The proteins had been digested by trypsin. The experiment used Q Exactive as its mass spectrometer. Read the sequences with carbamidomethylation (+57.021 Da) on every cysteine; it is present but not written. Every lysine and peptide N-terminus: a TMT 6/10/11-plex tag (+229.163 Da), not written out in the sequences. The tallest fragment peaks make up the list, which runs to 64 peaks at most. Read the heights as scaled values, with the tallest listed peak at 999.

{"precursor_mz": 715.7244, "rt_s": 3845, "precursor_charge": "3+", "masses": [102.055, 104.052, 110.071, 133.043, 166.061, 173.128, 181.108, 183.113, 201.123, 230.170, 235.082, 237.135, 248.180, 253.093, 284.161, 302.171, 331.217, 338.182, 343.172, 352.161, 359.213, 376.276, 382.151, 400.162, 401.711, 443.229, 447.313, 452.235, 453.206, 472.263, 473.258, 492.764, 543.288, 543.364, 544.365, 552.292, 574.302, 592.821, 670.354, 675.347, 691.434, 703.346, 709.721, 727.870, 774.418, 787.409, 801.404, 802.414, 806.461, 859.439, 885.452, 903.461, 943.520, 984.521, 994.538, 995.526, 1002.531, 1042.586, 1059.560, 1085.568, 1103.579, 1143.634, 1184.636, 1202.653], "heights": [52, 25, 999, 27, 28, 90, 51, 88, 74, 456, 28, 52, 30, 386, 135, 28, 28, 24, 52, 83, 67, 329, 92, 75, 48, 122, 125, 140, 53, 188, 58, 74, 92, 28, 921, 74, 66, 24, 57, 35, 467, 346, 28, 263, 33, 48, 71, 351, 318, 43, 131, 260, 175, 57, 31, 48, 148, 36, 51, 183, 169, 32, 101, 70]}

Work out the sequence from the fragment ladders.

For precursor m/z 715.7244 and charge 3+: neutral mass 2144.151 Da.

With water plus a proton (19.018) as the starting point, the y ladder from the C-terminus reads:
y1 376.276: +357.258 = K(+229.16)
y2 447.313: +71.037 = A
y3 544.365: +97.052 = P
y4 691.434: +147.069 = F
y5 806.461: +115.027 = D
y6 943.520: +137.059 = H
y7 1042.586: +99.066 = V
y8 1143.634: +101.048 = T
Remaining mass between the last y ion and MH+: 1001.52 = unidentified residues

b series | from N-terminus | start H+ (1.007):
b1 359.213: +358.206 = E with the terminal +229.16
b2 473.258: +114.045 = N
b3 574.302: +101.044 = T
b4 703.346: +129.044 = E
b5 802.414: +99.068 = V
b6 903.461: +101.047 = T
b7 1002.531: +99.070 = V
b8 1103.579: +101.048 = T
b9 1202.653: +99.074 = V

Sequence matched: ENTEVTVTVHDFPAK (theoretical mass 2144.152 Da).

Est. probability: 0.99
Fragment ions:
mz,ion
102.055,E immonium
110.071,H immonium
173.128,int VT-CO
183.113,int VT-H2O
201.123,int VT
230.170,tag ion
237.135,int VH
253.093,int HD
284.161,int TVT-H2O
302.171,int TVT
331.217,a1
338.182,int TVH
352.161,int VHD
359.213,b1
376.276,y1
400.162,int HDF
447.313,y2
453.206,int TVHD
472.263,y6++
473.258,b2
544.365,y3
574.302,b3
670.354,b10++
675.347,a4
691.434,y4
703.346,b4
709.721,parent-H2O+++
727.870,b11++
774.418,a5
801.404,b12++
802.414,b5
806.461,y5
885.452,b14++
903.461,b6
943.520,y6
984.521,b7-H2O
1002.531,b7
1042.586,y7
1085.568,b8-H2O
1103.579,b8
1143.634,y8
1184.636,b9-H2O
1202.653,b9